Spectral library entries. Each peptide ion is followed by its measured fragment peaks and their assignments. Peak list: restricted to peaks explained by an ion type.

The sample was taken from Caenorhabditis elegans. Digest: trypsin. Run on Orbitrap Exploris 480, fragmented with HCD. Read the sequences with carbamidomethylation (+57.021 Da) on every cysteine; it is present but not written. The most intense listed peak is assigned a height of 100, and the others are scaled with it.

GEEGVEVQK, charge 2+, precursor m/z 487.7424
129.101: 32 y1-H2O;
130.085: 12 y1-NH3;
147.112: 24 y1;
157.096: 7 internal GV;
159.076: 100 a2;
169.060: 7 b2-H2O;
187.070: 97 b2;
201.123: 16 internal VE-CO;
228.133: 7 internal VQ;
229.116: 24 internal VE;
257.160: 12 y2-H2O;
258.143: 24 y2-NH3;
268.129: 7 internal EGV-H2O;
275.170: 23 y2;
286.139: 10 internal EGV;
301.679: 3 y5^2+;
316.111: 6 b3;
373.134: 3 b4;
374.239: 26 y3;
385.207: 7 internal GVEV;
415.182: 7 internal EEGV;
478.740: 5 parent-H2O^2+;
485.271: 7 y4-H2O;
503.280: 35 y4;
602.352: 11 y5;
659.368: 58 y6;
770.405: 21 y7-H2O;
788.409: 58 y7
Estimated probability: 0.99

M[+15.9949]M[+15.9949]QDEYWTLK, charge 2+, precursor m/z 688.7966
129.101: 53 y1-H2O;
130.086: 28 y1-NH3;
136.075: 19 imm. Y;
147.112: 100 y1;
231.078: 32 b2-CH4SO;
260.196: 95 y2;
295.076: 55 b2;
361.243: 75 y3;
547.322: 49 y4;
656.794: 48 parent-CH4SO^2+;
667.204: 18 b5;
710.391: 30 y5;
839.428: 29 y6;
954.456: 79 y7;
1065.483: 50 y8-NH3;
1082.521: 80 y8
Estimated probability: 0.99

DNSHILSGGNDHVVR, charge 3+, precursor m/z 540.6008
175.118: 89 y1;
230.076: 46 b2;
255.660: 27 y4^2+;
274.188: 36 y2;
373.254: 63 y3;
426.173: 32 a4;
427.216: 47 y8^2+;
435.233: 37 y12^3+;
454.169: 75 b4;
470.732: 97 y9^2+;
510.311: 40 y4;
527.273: 74 y10^2+;
534.925: 100 parent-NH3^3+;
567.252: 44 b5;
583.809: 32 y11^2+;
584.316: 38 y11^2+ M+1;
940.452: 66 y9;
1053.554: 36 y10
Estimated probability: 0.99